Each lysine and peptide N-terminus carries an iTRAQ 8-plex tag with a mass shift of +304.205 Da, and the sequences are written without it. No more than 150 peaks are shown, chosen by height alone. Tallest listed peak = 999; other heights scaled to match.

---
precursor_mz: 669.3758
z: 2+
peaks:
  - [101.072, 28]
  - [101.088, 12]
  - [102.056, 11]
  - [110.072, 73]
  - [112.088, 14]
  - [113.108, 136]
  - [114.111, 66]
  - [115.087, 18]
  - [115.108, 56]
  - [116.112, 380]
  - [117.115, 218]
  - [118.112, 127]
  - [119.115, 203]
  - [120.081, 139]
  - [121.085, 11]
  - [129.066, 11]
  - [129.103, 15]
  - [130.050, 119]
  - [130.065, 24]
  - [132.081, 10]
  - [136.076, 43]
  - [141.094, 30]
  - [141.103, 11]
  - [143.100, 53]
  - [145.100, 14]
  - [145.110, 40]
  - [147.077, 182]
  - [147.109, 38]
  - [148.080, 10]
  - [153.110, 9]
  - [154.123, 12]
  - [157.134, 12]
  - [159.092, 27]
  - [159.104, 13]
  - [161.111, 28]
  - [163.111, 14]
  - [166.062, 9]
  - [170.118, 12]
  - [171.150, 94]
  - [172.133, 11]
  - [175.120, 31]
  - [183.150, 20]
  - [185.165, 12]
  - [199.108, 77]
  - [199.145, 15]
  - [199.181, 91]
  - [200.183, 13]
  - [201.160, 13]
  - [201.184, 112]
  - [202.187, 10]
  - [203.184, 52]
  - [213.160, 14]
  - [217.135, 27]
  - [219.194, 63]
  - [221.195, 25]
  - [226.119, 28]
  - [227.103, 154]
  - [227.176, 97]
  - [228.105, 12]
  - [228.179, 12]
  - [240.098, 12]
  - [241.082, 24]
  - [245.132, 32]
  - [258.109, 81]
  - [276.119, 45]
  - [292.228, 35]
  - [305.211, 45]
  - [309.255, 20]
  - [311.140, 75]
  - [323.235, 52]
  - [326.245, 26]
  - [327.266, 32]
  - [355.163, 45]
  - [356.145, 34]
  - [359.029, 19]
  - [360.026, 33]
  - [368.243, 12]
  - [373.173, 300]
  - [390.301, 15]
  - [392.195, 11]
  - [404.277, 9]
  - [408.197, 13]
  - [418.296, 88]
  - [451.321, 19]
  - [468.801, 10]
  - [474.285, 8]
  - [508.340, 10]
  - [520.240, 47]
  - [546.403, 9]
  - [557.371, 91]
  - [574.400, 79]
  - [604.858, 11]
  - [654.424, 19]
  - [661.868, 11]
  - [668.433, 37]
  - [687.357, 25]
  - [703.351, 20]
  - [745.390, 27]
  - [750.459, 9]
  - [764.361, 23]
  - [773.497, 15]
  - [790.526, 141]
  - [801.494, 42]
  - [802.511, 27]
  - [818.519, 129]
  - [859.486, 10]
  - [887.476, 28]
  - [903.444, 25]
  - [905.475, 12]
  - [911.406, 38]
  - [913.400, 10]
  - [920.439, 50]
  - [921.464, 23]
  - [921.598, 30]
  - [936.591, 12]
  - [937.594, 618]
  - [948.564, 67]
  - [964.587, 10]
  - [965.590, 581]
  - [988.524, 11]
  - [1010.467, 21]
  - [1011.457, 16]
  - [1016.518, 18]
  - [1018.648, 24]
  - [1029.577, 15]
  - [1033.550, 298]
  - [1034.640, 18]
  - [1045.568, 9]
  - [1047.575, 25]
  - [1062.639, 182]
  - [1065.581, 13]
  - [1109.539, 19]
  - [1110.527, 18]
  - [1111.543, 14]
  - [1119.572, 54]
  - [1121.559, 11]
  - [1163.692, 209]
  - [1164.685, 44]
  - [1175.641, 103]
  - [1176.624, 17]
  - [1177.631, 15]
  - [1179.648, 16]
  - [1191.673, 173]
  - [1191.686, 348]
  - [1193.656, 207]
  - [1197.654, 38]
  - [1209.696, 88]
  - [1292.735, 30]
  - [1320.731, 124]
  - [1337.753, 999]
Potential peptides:
#1 IRPFFPQ[+0.9840]Q (prob. 99%)
PTMs: deamidation on Q7 | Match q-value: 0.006 | Source protein: Fibrinogen beta chain (FGB, P02675) | Taxon: Homo sapiens | Measured neutral mass: 1336.737 Da
Assignments: 147.077 y1; 276.119 y2; 373.173 y3; 520.240 y4; 764.361 y6; 418.296 b1; 574.400 b2; 818.519 b4; 965.590 b5; 1062.639 b6; 1191.686 b7; 129.066 y1-H2O; 130.050 y1-NH3; 258.109 y2-H2O; 355.163 y3-H2O; 356.145 y3-NH3; 903.444 y7-NH3; 557.371 b2-NH3; 654.424 b3-NH3; 801.494 b4-NH3; 948.564 b5-NH3; 390.301 a1; 546.403 a2; 790.526 a4; 937.594 a5; 1034.640 a6; 1163.692 a7; 1337.753 precursor; 392.195 int PFF; 101.072 Imm-Q; 112.088 Imm-R-NH3; 305.211 intact tag; 113.108 tag reporter; 114.111 tag reporter; 115.108 tag reporter; 116.112 tag reporter; 117.115 tag reporter; 118.112 tag reporter; 119.115 tag reporter; 148.080 y1+i; 1164.685 a7+i

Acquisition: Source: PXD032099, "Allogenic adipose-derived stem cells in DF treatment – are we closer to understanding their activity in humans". The biological material was derived from Homo sapiens. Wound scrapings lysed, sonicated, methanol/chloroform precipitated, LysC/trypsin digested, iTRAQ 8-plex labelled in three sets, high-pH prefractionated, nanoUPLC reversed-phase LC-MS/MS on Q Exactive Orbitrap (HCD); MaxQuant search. Proteolysis was carried out with trypsin. The instrument was Q Exactive. Multiply charged fragments may be listed at their singly charged m/z, since the data were charge-deconvoluted.